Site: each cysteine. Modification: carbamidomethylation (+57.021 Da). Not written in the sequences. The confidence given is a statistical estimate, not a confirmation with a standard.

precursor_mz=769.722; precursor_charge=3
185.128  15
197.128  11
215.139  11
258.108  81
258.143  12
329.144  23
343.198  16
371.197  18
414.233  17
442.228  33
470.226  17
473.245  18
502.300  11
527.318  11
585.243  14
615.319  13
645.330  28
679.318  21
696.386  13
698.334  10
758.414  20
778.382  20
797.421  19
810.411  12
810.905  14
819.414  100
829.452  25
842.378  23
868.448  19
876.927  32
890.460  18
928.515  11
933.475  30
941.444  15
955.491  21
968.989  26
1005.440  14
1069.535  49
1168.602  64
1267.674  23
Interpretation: GAEIALDPDSAVVNSATGHQVQK (0.99)
Theoretical neutral mass: 2306.1503 Da; Matched intensity: 66%; Cleavages seen: 12 of 22; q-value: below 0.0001; From protein: Neurexin-4 (A0A7M7Q7P0); Location: 1241-1263; Measured neutral mass: 2306.144 Da
Interpreted peaks:
y4	502.300
y6	696.386
y7	797.421
y9	955.491
y10	1069.535
y11	1168.602
y12	1267.674
y16^2	819.414
y17^2	876.927
y18^2	933.475
y19^2	968.989
b3	258.108
b4	371.197
b5	442.228
y2-NH3	258.143
y16-H2O^2	810.411
y16-NH3^2	810.905
a4	343.198
a5	414.233
int IA	185.128
int PDSAV	470.226
Probably mixed in: DTFGELKVPADKYYGAQTM(ox)R, 3+, precursor 769.38. Ions: y6 679.318, y7 842.378, b8 890.460, y8 1005.440

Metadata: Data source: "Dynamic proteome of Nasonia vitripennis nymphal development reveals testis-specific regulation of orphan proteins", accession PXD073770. Organism: Nasonia vitripennis. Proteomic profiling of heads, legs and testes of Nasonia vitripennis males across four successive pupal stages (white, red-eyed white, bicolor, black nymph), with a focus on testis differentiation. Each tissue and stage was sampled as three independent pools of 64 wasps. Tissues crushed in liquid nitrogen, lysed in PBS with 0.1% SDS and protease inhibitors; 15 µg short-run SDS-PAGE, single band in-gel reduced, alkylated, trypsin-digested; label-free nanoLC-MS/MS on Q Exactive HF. Proteolysis: trypsin. Acquired on Q Exactive HF.